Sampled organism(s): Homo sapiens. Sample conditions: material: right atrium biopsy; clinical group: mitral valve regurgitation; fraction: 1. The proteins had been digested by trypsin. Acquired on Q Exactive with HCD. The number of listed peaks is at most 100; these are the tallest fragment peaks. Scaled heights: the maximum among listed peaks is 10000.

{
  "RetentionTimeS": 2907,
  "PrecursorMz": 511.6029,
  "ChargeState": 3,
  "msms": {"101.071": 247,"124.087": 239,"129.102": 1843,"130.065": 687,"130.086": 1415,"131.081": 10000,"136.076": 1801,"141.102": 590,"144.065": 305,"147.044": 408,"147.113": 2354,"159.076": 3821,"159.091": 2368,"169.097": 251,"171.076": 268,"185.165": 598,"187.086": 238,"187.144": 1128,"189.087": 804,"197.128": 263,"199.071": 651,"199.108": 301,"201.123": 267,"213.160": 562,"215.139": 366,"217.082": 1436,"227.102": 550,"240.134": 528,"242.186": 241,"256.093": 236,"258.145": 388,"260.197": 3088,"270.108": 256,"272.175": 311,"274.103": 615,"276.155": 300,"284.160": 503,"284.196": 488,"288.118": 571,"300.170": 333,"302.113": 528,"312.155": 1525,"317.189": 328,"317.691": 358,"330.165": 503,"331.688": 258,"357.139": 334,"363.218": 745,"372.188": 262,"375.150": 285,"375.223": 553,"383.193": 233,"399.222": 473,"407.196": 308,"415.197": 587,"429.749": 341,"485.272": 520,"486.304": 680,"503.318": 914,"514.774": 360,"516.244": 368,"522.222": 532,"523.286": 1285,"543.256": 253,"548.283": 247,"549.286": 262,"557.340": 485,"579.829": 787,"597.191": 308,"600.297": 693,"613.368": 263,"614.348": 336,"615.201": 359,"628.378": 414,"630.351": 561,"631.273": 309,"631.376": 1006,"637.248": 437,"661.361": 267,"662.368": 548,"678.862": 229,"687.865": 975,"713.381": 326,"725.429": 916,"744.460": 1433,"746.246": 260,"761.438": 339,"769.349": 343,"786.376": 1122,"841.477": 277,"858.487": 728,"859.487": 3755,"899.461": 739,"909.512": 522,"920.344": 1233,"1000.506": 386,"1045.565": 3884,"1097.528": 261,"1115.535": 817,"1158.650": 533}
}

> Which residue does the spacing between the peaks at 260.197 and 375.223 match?
A residue mass of 115.027, that of aspartate (D), matches the observed gap of 115.026.

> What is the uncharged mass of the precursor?
Take the m/z, subtract 1.00728, multiply what remains by 3, and you get 1531.787 Da.

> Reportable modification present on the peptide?
None to report.

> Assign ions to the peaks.
147.11 is y1, 260.20 is y2, 375.22 is y3, 503.32 is y4, 631.38 is y5, 744.46 is y6, 859.49 is y7, 1045.57 is y8, 523.29 is y8++, 1158.65 is y9, 579.83 is y9++, 630.35 is y10++, 687.87 is y11++, 159.08 is b2, 274.10 is b3, 375.15 is b4, 129.10 is y1-H2O, 130.09 is y1-NH3, 242.19 is y2-H2O, 613.37 is y5-H2O, 614.35 is y5-NH3, 841.48 is y7-H2O, 514.77 is y8-NH3++, 678.86 is y11-H2O++, 256.09 is b3-H2O, 357.14 is b4-H2O, 131.08 is a2, 187.14 is int(TL-CO), 189.09 is int(DT-CO), 197.13 is int(TL-H2O), 199.07 is int(DT-H2O), 215.14 is int(TL), 217.08 is int(DT), 270.11 is int(ADT-H2O), 272.18 is int(LW-CO), 288.12 is int(ADT), 300.17 is int(LW), 302.11 is int(WD), 312.16 is int(DTL-H2O), 330.17 is int(DTL), 372.19 is int(QKD), 415.20 is int(LWD), 485.27 is int(DIQK), 516.24 is int(DTLW), 543.26 is int(WDIQ), 101.07 is immonium Q, 159.09 is immonium W

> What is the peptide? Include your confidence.
SADTLWDIQKDLK (99%)

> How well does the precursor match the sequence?
Error in ppm: -0.9 (calculated m/z 511.6034).